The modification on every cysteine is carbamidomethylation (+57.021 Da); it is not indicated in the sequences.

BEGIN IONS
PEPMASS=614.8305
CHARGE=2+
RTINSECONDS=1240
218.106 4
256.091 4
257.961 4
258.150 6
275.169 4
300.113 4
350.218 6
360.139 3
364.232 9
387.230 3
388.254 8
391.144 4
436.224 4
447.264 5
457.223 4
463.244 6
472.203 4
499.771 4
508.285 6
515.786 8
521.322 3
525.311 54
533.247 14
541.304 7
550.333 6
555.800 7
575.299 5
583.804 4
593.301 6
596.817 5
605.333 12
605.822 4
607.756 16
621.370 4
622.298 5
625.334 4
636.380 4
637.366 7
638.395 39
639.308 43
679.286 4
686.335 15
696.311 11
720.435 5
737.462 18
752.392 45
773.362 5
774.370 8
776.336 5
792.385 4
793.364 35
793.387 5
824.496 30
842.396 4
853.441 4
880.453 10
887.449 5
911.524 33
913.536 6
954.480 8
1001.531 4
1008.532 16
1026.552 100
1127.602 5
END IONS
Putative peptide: TTDSSVLHIQK 99%
Chemical formula: C52H89N15O19
Error: +0.4 ppm
Cleavages seen: 9 of 10
Protein match: Apolipoprotein M (LOC113120064, A0A6P6RJ17)
Observed mass: 1227.646 Da
Explained peaks: 275.169 is y2, 300.113 is b3-H2O, 350.218 is internal VLH, 364.232 is internal LHI, 388.254 is y3, 391.144 is internal TDSS, 447.264 is y8-H2O++, 508.285 is y4-NH3, 525.311 is y4, 605.822 is p-H2O++, 621.370 is y5-NH3, 638.395 is y5, 686.335 is b7-H2O, 720.435 is y6-NH3, 737.462 is y6, 824.496 is y7, 911.524 is y8, 954.480 is b9, 1008.532 is y9-H2O, 1026.552 is y9, 1127.602 is y10

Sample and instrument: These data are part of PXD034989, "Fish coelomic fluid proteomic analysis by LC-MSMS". Digested with trypsin. MS instrument: timsTOF Pro.